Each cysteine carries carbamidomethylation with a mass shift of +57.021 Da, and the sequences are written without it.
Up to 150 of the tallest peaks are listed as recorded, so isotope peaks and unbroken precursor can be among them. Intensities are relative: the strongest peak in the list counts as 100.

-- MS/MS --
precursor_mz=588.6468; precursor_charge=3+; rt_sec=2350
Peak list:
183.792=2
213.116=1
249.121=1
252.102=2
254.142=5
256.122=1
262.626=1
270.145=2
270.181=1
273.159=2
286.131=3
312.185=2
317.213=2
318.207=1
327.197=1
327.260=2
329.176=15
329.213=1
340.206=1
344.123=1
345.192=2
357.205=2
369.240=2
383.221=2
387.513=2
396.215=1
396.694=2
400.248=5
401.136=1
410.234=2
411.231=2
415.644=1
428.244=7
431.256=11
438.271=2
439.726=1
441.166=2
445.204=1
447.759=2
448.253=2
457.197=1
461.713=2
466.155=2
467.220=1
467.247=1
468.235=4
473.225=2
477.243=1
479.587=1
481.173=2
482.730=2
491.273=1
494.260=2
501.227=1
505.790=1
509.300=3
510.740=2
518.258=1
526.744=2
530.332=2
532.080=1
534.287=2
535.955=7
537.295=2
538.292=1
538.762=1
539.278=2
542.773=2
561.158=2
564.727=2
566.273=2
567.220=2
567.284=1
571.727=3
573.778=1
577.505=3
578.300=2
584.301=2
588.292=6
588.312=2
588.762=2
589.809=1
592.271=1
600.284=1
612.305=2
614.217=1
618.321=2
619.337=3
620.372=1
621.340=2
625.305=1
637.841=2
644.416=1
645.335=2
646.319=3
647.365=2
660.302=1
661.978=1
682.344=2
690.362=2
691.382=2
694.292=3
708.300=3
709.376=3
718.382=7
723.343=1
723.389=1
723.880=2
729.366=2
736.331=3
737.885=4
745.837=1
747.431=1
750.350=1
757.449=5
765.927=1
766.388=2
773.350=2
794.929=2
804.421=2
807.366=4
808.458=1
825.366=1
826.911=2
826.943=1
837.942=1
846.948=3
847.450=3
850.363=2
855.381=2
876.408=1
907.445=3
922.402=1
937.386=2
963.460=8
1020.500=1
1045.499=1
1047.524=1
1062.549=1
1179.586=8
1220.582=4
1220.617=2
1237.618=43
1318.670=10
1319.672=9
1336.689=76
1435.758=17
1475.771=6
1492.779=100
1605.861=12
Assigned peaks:
317.213	y3 +IGK
431.256	y4 +N
530.332	y5 +V
757.449	y7 +NL
447.759	y8 2+ +H
1237.618	y12
1336.689	y13 +V
1435.758	y14 +V
718.382	y14 2+
1492.779	y15 +G
1605.861	y16 +I
535.955	y16 3+
846.948	y17 2+ +S
329.176	b4
428.244	b5 +V
1220.582	y12-NH3
1318.670	y13-H2O
709.376	y14-H2O 2+
1475.771	y15-NH3
737.885	y15-H2O 2+
794.929	y16-NH3 2+
837.942	y17-H2O 2+
410.234	b5-H2O
509.300	b6-H2O
270.181	int IGV
847.450	y17 2+ iso1
1319.672	y13-H2O iso1
Top hit: ASIGVVGNGDHNLVNIGK
Conf.: 99%
Formula: C75H126N24O25 | Error: -7.9 ppm | Share of listed intensity explained: 61% | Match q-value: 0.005 | Neutral mass: 1762.919 Da

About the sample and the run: Peptides were generated by digestion with trypsin.